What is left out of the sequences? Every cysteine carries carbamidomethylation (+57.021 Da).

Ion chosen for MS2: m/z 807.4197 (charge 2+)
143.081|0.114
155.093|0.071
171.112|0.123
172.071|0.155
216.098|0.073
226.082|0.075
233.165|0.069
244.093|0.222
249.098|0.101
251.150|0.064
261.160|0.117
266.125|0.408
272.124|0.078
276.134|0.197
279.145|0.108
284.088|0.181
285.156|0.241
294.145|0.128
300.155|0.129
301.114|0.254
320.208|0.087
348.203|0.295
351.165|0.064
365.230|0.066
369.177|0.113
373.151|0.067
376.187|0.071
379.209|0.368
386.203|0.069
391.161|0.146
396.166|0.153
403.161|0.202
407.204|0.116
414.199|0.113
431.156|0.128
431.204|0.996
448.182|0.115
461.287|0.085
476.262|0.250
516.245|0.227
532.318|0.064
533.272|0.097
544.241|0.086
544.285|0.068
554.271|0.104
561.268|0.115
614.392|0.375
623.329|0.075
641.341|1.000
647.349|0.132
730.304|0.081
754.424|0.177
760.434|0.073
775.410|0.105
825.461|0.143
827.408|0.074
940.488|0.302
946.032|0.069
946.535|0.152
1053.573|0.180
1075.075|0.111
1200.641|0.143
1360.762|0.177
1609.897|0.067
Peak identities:
mz,ion
294.145,y2
431.204,y3
544.285,y4
641.341,y5
754.424,y6
825.461,y7
940.488,y8
1053.573,y9
1200.641,y10
171.112,b2
285.156,b3
414.199,b4
561.268,b5
276.134,y2-18
544.241,b5-17
386.203,a4
533.272,a5
300.155,LDA internal
301.114,GNE internal
348.203,PIH internal
373.151,NEF-18 internal
376.187,FLD internal
379.209,IHQ internal
391.161,NEF internal
448.182,GNEF internal
461.287,LPIH internal
476.262,PIHQ internal
Best match: IGNEFLDALPIHQF
Estimated probability: 99%
Mods: none
Chemical formula: C76H112N18O21
Calculated monoisotopic mass: 1612.8249 Da
Precursor error: -0.1 ppm
Bond coverage: 11 of 13
Organism: Caenorhabditis elegans
Precursor neutral mass: 1612.825 Da

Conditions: The biological source of the sample is Caenorhabditis elegans. Experimental condition: strain: syp-4::ha(ie29); gfp::cosa-1(meIs8); genotype: HA-tagged SYP-4, GFP-tagged COSA-1; material: meiotic nuclei from germline; time: young adult (48 hours after L1); medium: peptone-enriched nematode growth medium with E. coli OP50; treatment: bait: anti-HA antibody (SYP-4::HA); extract: anti-HA immunoprecipitation, in-gel digestion. Cleavage enzyme: chymotrypsin.